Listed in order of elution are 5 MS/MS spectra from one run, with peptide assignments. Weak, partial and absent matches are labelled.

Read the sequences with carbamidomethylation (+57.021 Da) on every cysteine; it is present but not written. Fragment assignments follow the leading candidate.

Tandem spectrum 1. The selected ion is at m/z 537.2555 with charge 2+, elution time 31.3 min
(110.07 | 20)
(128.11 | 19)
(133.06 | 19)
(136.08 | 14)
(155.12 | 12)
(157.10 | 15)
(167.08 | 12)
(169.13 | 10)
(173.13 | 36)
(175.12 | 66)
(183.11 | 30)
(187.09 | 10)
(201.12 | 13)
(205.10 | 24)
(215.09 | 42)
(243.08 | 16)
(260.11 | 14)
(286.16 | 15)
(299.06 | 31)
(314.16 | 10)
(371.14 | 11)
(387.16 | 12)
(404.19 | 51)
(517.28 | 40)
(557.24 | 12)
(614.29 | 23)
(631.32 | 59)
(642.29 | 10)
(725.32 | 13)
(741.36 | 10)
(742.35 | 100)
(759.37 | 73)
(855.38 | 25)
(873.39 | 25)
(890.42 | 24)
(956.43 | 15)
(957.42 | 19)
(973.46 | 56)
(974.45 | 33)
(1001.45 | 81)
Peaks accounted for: 173.13 [a2+], 175.12 [y1+], 183.11 [b2-H2O+], 201.12 [b2+], 215.09 [int. MQ(-nh3)-CO], 243.08 [int. MQ(-nh3)], 314.16 [b3-H2O+], 387.16 [y3-NH3+], 404.19 [y3+], 517.28 [y4+], 557.24 [b5+], 614.29 [y5-NH3+], 631.32 [y5+], 725.32 [y6-NH3+], 742.35 [y6+], 855.38 [y7-H2O+], 873.39 [y7+], 956.43 [y8-H2O+], 957.42 [y8-NH3+], 974.45 [y8+]
Leading candidate: VTMQ(-nh3)NLNDR
Confidence: more likely than not
Lower-ranked matches: VTMQN(-nh3)LNDR - less likely
Too few site-determining ions to place the modification firmly.

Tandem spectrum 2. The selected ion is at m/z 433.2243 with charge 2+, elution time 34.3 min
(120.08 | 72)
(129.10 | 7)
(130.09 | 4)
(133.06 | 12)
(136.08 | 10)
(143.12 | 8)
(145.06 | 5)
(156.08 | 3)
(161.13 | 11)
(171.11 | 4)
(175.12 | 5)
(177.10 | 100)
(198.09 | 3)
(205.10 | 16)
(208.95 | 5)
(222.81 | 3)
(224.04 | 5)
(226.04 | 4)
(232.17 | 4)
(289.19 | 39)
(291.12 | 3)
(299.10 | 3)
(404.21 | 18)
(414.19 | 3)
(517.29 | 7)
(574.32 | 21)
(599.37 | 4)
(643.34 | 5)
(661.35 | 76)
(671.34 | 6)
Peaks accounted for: none
Leading candidate: no reliable match

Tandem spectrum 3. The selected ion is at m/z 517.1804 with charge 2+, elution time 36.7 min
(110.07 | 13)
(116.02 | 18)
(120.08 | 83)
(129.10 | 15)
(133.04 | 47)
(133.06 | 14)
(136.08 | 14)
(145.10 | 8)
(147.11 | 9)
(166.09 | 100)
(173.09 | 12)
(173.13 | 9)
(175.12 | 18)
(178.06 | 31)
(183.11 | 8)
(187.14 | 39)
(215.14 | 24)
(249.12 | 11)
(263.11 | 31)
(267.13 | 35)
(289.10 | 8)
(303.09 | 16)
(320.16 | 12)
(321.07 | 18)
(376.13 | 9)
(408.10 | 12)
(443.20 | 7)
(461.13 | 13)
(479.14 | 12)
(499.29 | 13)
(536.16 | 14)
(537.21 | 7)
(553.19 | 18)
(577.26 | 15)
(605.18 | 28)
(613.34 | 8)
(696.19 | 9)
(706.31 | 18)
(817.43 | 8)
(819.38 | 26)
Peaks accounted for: 120.08 [imm F], 133.04 [a1+], 145.10 [int. AT-CO], 166.09 [y1+], 173.09 [int. AT], 249.12 [y2-H2O+], 267.13 [y2+], 289.10 [int. AGC], 320.16 [y3-H2O+], 321.07 [b2+], 376.13 [int. CSAG], 408.10 [b3+], 461.13 [b4-H2O+], 479.14 [b4+], 536.16 [b5+], 537.21 [y5-H2O+], 696.19 [b6+]
Leading candidate: CCSAGCATF
Confidence: almost certain
Bond coverage: 7 of 8

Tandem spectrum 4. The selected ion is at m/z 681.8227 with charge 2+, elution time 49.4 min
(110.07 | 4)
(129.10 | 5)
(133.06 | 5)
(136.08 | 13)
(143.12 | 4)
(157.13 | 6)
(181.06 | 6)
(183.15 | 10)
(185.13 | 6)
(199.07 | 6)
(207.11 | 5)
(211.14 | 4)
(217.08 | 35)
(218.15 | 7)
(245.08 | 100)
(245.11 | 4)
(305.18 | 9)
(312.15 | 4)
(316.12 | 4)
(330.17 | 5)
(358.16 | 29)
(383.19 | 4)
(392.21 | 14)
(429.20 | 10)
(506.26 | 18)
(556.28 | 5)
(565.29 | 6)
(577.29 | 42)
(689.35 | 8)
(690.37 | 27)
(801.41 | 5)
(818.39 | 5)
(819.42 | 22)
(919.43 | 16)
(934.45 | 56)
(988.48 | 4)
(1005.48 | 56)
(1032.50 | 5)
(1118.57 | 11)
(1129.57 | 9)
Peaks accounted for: none
Leading candidate: no peptide assigned

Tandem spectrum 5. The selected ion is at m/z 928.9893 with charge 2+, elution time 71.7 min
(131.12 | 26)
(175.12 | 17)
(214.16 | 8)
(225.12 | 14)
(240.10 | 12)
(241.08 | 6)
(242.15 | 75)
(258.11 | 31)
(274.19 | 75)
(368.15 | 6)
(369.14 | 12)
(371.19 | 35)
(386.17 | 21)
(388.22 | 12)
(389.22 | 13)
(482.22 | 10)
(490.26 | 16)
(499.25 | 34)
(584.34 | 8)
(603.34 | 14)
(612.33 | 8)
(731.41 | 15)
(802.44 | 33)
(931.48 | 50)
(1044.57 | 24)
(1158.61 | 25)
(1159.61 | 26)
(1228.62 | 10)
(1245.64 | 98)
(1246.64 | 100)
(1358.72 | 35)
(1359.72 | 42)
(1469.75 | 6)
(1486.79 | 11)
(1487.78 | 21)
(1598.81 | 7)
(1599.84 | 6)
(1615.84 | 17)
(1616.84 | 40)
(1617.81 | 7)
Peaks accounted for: 175.12 [y1+], 214.16 [a2+], 225.12 [b2-NH3+], 240.10 [int. QE-H2O], 242.15 [b2+], 258.11 [int. QE], 274.19 [y2+], 368.15 [int. QEQ-H2O], 371.19 [b3+], 386.17 [int. QEQ], 389.22 [y3+], 482.22 [b4-NH3+], 490.26 [y4+], 499.25 [b4+], 584.34 [a5+], 603.34 [y5+], 612.33 [b5+], 731.41 [y6+], 802.44 [y7+], 931.48 [y8+], 1044.57 [y9+], 1158.61 [y10+], 1159.61 [y10+ isotope], 1228.62 [y11-NH3+], 1245.64 [y11+], 1246.64 [y11+ isotope], 1358.72 [y12+], 1359.72 [y12+ isotope], 1469.75 [y13-NH3+], 1486.79 [y13+], 1598.81 [y14-NH3+], 1615.84 [y14+]
Leading candidate: IQEQISNLEAQITDVR
Confidence: almost certain
Bond coverage: 14 of 15

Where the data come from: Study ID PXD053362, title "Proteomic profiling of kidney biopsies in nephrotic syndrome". This sample is of Homo sapiens origin. Recorded for this sample: material: laser-microdissected kidney biopsy tissue (FFPE); clinical group: idiopathic nephrotic syndrome. The protease here was trypsin. The fragmentation method was HCD, and the measurements were made on Orbitrap Exploris 480.